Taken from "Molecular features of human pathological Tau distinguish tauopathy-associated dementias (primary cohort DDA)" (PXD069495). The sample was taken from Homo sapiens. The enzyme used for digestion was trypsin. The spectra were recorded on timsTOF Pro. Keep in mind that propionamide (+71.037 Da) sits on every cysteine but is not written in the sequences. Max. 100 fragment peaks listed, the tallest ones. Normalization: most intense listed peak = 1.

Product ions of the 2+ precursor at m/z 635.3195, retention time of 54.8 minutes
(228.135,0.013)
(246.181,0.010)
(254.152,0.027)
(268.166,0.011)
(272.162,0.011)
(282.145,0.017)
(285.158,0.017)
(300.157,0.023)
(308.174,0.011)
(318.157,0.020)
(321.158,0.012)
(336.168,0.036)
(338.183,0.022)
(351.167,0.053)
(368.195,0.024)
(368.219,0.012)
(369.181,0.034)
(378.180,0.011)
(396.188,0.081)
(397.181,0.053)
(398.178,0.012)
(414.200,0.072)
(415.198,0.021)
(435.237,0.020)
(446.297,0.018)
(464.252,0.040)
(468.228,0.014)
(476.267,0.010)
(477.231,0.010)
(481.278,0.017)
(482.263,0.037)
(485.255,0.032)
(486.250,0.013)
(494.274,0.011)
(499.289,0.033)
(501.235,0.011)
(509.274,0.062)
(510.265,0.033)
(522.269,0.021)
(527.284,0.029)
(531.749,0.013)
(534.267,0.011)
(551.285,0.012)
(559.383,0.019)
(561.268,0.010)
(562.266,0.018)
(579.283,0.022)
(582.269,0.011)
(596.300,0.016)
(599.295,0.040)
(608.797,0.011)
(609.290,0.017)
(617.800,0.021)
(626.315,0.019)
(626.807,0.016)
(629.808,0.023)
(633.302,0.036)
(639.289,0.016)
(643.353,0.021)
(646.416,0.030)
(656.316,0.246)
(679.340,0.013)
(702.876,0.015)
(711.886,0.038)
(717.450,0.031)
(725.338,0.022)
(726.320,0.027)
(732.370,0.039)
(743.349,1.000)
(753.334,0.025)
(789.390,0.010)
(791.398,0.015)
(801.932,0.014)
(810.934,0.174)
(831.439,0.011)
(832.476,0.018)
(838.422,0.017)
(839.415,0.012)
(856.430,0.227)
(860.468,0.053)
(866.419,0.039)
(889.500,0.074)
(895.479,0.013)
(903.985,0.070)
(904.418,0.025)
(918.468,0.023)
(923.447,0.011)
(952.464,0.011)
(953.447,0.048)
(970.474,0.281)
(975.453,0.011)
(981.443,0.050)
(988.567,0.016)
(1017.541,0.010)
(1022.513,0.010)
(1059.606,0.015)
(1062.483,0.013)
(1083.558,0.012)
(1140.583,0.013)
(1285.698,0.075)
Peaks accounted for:
338.183	y2
485.255	y3
599.295	y4
656.316	y5
743.349	y6
856.430	y7
970.474	y8
1083.558	y9
1140.583	y10
300.157	b3
414.200	b4
527.284	b5
321.158	y2-NH3
468.228	y3-NH3
582.269	y4-NH3
639.289	y5-NH3
725.338	y6-H2O
726.320	y6-NH3
838.422	y7-H2O
952.464	y8-H2O
953.447	y8-NH3
477.231	y8-NH3^2
282.145	b3-H2O
396.188	b4-H2O
509.274	b5-H2O
596.300	b6-H2O
272.162	a3
499.289	a5
626.315	p-H2O^2
626.807	p-NH3^2
228.135	int(IN)
285.158	int(GIN)
Putative IDs: {"EGINISGNFYR": "very high"}
PTMs: none; Formula: C56H84N16O18; Error: +7.5 ppm; Matched intensity: 58%; Cleavages seen: 9 of 10; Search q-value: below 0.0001; From protein: Large ribosomal subunit protein uL13 (RPL13A, P40429); Location: 39-49; Organism: Homo sapiens; Neutral mass: 1268.624 Da; Termini: one end was not made by the enzyme; Order not shown by the fragments: Y10-R11